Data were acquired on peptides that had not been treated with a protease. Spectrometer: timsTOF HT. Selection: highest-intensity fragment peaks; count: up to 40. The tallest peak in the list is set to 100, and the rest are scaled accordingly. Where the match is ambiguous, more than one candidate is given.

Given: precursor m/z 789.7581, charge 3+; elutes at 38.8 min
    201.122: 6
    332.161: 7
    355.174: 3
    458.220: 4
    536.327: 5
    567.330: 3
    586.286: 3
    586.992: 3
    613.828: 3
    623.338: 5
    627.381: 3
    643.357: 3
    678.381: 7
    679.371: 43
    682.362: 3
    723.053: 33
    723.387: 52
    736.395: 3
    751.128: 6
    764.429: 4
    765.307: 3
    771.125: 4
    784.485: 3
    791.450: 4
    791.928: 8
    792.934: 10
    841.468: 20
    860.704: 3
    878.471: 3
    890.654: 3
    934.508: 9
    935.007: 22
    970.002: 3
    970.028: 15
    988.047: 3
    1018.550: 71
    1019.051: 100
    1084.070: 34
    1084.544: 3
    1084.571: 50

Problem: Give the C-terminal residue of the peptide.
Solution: Threonine (T).

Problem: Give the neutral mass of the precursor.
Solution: With 1.00728 as the proton mass, (m/z − 1.00728) × 3 = 2366.252 Da.

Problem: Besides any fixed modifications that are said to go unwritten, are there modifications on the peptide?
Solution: The answer is no.

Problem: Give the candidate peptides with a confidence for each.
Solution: TVMPAWVIDKYGKNEVLRFT [secure]

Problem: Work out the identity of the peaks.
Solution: y17^2 13C 1019.051 | y17^2 1018.550 | y18^3 13C 723.387 | y18^2 13C 1084.571 | y17^3 679.371 | y18^2 1084.070 | y18^3 723.053 | y14^2 841.468 | y16^2 970.028 | y15^2 934.508 | y13^2 791.928 | b3 332.161 | b2 201.122 | y4 536.327 | y6 764.429 | b13-18^2 736.395 | internal PAW 355.174 | y10^2 613.828 | internal PAWVI 567.330 | y7 878.471